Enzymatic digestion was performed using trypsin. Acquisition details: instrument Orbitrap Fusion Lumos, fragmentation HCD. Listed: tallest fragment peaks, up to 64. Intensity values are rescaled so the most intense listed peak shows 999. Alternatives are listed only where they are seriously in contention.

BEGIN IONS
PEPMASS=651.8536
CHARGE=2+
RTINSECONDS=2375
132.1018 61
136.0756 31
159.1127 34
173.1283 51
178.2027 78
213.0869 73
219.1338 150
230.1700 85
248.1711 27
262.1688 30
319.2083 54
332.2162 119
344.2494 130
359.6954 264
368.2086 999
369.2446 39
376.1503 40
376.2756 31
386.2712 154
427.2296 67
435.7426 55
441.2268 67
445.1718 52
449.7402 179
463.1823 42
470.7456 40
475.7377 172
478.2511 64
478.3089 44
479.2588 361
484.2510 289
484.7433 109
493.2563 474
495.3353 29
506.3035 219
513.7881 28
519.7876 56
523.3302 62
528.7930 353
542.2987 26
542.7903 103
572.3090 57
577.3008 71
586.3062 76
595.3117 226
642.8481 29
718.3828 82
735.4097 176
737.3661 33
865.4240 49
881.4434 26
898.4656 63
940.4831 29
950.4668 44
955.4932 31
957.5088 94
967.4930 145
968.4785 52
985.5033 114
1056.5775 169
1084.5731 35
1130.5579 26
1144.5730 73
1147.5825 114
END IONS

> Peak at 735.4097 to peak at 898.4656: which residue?
The interval measures 163.0559 and matches tyrosine (Y), residue mass 163.0633.

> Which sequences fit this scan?
[TMT6plex]-RHPDYSVSL
Reliability: confident, 99%
Competing matches: -

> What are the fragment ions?
132.10,y1
136.08,imm(Y)
213.09,internal PD
219.13,y2
230.17,intact tag
359.70,b4-NH3++
368.21,b4++
376.15,internal PDY
386.27,b1
441.23,b5-NH3++
449.74,b5++
463.18,internal PDYS
484.25,b6-H2O++
484.74,b6-NH3++
493.26,b6++
495.34,a2
506.30,b2-NH3
523.33,b2
542.79,b7++
577.30,b8-H2O++
586.31,b8++
642.85,p-H2O++
718.38,b4-NH3
735.41,b4
881.44,b5-NH3
898.47,b5
957.51,a6
967.49,b6-H2O
968.48,b6-NH3
985.50,b6
1056.58,a7
1084.57,b7

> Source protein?
Albumin (Alb, P07724), residues 361 to 369.

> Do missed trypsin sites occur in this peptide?
1 in total, after R1.

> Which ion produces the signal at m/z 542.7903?
m/z 542.7903 = b7++; the first 7 residues (RHPDYSV), charge 2+.